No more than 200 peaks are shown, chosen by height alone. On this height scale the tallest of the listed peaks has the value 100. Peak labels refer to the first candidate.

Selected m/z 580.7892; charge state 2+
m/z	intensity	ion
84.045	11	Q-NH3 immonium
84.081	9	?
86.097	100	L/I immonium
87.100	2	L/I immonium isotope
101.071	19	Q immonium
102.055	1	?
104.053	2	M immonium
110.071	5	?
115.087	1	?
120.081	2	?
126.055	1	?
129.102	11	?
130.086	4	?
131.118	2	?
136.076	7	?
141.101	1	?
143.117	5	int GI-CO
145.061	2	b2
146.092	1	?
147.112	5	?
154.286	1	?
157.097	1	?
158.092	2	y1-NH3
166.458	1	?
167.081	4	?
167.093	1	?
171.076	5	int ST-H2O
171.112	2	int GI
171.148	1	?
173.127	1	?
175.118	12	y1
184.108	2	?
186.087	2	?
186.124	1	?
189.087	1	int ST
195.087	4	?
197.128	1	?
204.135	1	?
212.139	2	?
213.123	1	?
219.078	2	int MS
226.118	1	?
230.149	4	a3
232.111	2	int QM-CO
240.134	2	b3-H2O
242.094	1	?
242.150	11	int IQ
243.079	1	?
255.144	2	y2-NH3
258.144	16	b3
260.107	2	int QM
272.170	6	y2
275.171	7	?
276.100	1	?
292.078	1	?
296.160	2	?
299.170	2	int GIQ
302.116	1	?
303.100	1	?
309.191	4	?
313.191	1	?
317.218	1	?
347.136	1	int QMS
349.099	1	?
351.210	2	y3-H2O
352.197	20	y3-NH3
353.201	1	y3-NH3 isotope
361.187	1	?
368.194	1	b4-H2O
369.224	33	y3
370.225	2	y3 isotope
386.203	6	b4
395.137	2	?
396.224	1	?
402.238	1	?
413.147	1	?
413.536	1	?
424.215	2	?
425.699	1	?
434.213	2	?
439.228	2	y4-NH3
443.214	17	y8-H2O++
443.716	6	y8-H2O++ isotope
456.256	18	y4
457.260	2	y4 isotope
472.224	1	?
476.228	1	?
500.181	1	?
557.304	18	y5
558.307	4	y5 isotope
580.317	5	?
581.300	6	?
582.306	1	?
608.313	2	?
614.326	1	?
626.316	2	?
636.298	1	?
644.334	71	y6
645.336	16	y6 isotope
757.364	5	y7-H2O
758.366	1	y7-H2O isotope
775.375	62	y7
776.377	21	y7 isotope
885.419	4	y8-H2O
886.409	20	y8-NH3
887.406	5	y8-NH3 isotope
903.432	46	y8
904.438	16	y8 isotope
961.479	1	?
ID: SGIQMSTSPPR (almost certain)
PTMs: none
Calculated monoisotopic mass: 1159.5656 Da
Precursor mass error: -1.5 ppm
Matched intensity: 82%
Backbone bonds with an ion: 9 of 10
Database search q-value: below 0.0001
From protein: NDRG1 (MEDL_17547, A0A8S3R4N5)
Protein positions: 353-363
Taxon: Mytilus edulis

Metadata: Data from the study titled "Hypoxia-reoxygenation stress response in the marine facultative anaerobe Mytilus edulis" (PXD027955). Material from Mytilus edulis was analysed. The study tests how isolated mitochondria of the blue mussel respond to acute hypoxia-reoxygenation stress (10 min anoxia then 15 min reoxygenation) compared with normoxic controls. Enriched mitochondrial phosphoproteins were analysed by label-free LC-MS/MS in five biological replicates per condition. Sample details: material: digestive gland mitochondria; extract: phosphoprotein enrichment; treatment: normoxic control. Digestion enzyme: trypsin. Data were collected on Q Exactive.